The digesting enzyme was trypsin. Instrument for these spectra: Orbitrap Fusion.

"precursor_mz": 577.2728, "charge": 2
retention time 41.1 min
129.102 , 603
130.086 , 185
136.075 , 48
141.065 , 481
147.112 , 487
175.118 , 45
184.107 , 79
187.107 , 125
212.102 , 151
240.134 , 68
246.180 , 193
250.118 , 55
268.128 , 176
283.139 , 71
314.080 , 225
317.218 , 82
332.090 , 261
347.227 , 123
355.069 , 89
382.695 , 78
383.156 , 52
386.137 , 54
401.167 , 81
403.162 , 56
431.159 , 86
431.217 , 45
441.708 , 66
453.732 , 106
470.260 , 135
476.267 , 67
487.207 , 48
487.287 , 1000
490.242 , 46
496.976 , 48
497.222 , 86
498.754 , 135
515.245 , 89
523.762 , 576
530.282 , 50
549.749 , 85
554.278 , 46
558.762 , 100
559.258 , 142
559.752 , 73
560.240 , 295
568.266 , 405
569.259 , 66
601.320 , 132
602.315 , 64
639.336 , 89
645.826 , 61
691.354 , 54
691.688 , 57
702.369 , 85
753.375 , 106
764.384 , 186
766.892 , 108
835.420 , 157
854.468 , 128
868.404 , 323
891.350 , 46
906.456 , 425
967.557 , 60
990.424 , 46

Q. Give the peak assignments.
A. 129.10: y1-H2O, 130.09: y1-NH3, 136.08: immonium Y, 147.11: y1, 246.18: y2, 268.13: b2-H2O, 347.23: y3, 383.16: b3-H2O, 401.17: b3, 476.27: y4, 490.24: y8-NH3++, 498.75: y8++, 568.27: prec-H2O++, 639.34: y5, 753.38: y6, 868.40: y7

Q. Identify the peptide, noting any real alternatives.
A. [Formyl]-EKDNYETVK, probability 85%; or other, probability 15%

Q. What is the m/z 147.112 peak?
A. The peak at m/z 147.112 is assigned to y1, which represents the last residue (K), charge 1+.

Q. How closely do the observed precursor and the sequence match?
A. Taking 577.2722 as the calculated m/z, the error equals +1.0 ppm.

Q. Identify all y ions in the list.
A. y1, y2, y3, y4, y5, y6, y7 and y8.

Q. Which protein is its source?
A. Large ribosomal subunit protein bL17 (rplQ, A0A3E2V8I2, Enterocloster citroniae), residues 55 to 63; number of other genes with the same peptide: 1.